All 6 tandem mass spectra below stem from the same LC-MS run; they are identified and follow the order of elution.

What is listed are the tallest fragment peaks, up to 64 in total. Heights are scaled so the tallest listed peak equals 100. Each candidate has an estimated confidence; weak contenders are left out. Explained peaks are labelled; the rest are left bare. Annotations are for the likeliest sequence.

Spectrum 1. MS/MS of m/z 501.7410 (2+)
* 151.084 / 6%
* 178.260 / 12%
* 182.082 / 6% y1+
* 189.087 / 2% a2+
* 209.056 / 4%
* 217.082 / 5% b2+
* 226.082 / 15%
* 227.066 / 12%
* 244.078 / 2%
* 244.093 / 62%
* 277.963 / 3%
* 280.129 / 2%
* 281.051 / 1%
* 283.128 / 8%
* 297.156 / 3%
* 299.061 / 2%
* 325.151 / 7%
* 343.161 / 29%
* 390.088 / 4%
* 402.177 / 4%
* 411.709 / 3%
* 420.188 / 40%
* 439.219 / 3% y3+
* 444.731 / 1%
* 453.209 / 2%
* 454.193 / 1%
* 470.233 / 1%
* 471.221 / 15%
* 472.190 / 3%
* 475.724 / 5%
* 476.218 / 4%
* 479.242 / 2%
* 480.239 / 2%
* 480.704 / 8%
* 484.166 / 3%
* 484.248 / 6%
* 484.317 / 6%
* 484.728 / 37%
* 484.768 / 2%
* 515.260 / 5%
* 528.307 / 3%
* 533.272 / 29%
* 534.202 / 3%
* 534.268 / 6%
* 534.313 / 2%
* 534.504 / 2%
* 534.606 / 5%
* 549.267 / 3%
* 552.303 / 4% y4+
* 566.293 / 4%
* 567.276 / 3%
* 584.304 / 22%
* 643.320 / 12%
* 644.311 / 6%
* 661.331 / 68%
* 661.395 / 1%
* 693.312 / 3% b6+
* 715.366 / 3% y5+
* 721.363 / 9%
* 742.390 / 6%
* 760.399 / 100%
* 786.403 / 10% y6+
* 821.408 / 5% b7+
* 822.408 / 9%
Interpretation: SEAYIEKY (probable, 90%)

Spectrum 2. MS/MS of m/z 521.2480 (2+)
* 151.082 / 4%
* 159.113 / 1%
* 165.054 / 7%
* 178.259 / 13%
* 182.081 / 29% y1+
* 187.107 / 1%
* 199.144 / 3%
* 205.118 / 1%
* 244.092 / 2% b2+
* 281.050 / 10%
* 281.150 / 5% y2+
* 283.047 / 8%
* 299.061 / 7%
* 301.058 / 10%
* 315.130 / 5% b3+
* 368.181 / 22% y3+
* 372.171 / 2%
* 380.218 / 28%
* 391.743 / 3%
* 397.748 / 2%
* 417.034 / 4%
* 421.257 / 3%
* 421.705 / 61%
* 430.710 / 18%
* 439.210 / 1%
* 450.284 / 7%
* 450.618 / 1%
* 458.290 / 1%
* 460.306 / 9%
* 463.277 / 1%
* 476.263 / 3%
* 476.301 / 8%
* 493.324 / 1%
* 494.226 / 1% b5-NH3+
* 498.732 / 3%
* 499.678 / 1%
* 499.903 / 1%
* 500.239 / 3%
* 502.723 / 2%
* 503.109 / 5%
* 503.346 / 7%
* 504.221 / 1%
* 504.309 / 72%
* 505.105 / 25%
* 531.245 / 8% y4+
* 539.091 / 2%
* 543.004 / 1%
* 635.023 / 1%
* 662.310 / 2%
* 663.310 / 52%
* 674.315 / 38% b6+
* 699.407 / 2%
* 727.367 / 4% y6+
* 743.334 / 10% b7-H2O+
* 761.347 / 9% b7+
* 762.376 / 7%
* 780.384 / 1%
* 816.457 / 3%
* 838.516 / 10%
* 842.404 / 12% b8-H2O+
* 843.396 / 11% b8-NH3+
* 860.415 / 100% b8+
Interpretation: NEAPVYSVY (confident, 99%)

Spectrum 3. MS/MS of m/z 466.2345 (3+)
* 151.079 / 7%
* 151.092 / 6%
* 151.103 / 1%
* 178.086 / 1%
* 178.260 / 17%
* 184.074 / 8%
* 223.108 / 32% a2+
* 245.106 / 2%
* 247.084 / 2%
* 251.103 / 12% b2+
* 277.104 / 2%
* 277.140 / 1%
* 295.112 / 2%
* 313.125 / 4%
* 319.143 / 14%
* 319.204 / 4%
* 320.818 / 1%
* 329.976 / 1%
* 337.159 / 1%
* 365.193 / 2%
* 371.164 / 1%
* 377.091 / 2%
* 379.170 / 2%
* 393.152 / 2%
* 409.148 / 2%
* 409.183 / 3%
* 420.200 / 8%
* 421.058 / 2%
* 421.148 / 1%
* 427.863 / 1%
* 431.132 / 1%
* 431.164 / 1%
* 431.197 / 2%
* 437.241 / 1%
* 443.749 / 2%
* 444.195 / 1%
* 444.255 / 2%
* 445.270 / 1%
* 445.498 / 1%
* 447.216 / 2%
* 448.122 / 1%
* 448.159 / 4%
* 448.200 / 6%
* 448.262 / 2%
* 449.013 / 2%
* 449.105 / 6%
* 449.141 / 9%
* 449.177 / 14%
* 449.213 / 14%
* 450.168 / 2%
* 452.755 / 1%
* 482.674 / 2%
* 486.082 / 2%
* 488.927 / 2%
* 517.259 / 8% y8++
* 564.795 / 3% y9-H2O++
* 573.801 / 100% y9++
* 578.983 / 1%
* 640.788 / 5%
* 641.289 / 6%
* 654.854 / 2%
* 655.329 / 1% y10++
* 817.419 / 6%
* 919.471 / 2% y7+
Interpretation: SYINPDHLKYF (probable, 90%)

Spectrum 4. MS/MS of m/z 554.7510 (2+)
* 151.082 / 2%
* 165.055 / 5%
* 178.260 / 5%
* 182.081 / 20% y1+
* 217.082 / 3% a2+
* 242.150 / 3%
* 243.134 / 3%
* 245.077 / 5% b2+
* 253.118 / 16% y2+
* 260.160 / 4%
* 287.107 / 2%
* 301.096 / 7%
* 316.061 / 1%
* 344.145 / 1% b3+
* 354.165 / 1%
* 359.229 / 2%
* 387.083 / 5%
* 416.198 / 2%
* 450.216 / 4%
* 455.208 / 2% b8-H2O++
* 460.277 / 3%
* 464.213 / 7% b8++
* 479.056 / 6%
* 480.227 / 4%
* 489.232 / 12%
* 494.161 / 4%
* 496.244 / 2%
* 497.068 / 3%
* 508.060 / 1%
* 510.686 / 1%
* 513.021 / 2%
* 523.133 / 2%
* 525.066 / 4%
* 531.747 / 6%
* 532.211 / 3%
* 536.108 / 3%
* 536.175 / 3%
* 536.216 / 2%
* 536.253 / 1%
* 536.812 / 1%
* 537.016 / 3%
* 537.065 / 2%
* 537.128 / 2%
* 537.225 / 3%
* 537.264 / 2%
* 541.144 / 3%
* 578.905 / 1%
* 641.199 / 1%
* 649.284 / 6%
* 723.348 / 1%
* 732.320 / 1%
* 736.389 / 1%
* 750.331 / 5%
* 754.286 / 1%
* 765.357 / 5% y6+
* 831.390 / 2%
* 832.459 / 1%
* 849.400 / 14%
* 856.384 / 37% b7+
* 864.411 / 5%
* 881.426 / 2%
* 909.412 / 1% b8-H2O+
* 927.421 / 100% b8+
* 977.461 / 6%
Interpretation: DEVFHDIAY (confident, 99%)
Probably co-isolated: DEKEFTVQI [z=2] - y2+ 260.16, y3+ 359.23, y4+ 460.28, b5+ 649.28, y6+ 736.39, b6+ 750.33, b7+ 849.40, b8+ 977.46

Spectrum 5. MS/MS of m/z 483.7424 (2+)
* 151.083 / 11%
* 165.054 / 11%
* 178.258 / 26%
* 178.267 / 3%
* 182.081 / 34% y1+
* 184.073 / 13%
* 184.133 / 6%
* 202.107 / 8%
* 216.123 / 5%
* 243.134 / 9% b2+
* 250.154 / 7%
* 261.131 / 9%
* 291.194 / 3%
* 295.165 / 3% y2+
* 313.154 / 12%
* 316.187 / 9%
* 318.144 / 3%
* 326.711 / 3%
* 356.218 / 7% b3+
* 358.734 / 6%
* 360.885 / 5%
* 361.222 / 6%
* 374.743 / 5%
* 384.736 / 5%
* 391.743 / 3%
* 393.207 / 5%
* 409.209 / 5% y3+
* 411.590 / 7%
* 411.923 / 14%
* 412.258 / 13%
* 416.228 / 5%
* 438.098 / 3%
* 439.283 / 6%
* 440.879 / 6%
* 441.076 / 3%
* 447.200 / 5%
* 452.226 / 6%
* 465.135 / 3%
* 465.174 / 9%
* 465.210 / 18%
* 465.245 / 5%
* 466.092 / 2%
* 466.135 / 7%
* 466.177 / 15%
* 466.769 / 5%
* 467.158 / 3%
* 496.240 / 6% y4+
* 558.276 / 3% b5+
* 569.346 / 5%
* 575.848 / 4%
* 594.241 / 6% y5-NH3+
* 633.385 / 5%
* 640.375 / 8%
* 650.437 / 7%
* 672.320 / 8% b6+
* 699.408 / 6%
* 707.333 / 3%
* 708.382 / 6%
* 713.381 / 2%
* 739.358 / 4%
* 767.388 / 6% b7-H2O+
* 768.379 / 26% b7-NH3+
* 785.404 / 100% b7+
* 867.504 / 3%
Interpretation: LELDSNLY (confident, 99%)

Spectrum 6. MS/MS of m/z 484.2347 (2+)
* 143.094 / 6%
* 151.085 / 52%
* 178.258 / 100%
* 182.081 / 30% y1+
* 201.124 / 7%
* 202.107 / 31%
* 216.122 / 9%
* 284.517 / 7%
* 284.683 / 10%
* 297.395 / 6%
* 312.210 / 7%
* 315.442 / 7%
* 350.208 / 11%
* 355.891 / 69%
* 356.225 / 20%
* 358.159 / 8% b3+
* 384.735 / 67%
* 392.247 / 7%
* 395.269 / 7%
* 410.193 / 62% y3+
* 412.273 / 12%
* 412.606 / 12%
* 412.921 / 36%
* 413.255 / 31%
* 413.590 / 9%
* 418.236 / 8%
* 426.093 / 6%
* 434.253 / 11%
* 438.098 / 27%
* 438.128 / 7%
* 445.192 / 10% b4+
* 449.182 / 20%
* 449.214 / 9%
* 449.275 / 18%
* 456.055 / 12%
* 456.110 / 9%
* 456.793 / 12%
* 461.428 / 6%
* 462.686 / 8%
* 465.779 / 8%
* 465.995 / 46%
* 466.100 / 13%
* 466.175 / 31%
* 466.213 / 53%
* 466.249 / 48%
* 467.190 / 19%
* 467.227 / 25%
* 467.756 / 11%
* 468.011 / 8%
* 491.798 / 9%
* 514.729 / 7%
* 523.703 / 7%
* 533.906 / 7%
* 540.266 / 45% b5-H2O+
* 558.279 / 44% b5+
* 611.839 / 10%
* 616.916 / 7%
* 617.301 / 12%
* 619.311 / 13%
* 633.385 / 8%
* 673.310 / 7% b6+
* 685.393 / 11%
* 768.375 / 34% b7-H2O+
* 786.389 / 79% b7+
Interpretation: DEISIDLY (probable, 90%)

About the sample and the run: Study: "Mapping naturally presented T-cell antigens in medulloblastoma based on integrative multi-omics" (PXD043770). The sample originates from Homo sapiens. Conditions of this sample: material: brain tumor tissue; clinical group: medulloblastoma; extract: HLA class I immunoprecipitation (W6/32). No protease digestion was performed before the peptides were measured. Fragmentation by CID; spectra measured on Orbitrap Fusion Lumos.